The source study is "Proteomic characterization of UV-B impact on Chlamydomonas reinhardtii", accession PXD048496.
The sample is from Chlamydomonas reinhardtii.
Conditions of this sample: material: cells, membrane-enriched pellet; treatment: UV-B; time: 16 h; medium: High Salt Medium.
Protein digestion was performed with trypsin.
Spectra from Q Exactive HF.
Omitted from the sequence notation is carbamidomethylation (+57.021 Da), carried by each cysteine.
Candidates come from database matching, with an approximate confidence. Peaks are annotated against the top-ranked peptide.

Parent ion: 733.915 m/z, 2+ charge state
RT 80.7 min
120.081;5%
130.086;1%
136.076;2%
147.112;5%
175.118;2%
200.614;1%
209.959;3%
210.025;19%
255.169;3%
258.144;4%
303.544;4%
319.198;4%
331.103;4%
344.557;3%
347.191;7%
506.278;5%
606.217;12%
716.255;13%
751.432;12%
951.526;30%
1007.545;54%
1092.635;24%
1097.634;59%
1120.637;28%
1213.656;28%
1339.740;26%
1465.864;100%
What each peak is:
* 130.086 = y1-17
* 147.112 = y1
* 255.169 = b2
* 258.144 = y2-18
* 347.191 = y3
* 1007.545 = b9
* 1092.635 = a10
* 1097.634 = y10
* 1120.637 = b10
Putative peptide: (+27.99)-LLDPDRLVGIAEK
Probability: 40%
Not ruled out: other (prob. 60%)